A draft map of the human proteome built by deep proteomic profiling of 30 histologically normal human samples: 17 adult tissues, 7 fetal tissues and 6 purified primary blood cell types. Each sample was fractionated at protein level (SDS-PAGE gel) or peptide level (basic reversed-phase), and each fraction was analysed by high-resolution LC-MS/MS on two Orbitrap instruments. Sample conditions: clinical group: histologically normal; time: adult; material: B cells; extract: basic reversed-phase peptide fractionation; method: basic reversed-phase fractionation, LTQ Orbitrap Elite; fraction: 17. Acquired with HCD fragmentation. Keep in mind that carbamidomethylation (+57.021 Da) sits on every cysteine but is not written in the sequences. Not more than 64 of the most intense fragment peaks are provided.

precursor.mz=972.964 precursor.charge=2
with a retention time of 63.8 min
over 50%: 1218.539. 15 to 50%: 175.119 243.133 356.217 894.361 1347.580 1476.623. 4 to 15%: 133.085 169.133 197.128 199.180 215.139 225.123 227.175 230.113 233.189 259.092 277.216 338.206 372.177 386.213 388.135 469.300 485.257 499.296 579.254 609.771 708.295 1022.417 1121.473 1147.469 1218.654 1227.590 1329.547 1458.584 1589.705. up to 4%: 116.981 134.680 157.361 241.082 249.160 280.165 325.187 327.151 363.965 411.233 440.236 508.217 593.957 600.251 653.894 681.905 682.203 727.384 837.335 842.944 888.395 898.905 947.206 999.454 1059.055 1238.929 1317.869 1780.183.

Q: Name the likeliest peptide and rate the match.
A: ELLLEEPVQGEEAMSDR, probability 0.99

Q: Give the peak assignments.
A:
* 1218.539 = y11
* 243.133 = b2
* 1347.580 = y12
* 356.217 = b3
* 1476.623 = y13
* 175.119 = y1
* 894.361 = y8
* 215.139 = a2
* 1022.417 = y9
* 338.206 = b3-H2O
* 372.177 = internal LEE
* 1589.705 = y14
* 609.771 = y11++
* 708.295 = y6
* 259.092 = internal EE
* 227.175 = internal LL
* 485.257 = internal LLEE
* 199.180 = internal LL-CO
* 197.128 = internal PV
* 225.123 = b2-H2O
* 579.254 = y5
* 469.300 = b4
* 169.133 = internal PV-CO
* 325.187 = internal PVQ
* 727.384 = b6
* 508.217 = y4
* 837.335 = y7
* 241.082 = internal EE-H2O

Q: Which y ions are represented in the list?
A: y1, y4, y5, y6, y7, y8, y9, y11, y12, y13 and y14.

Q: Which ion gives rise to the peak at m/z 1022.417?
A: m/z 1022.417 represents y9, namely the last 9 residues (QGEEAMSDR), charge 1+.

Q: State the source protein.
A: Cohesin subunit SA-1 (STAG1, Q8WVM7), residues 504 to 520.

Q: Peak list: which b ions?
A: b2, b3, b4 and b6.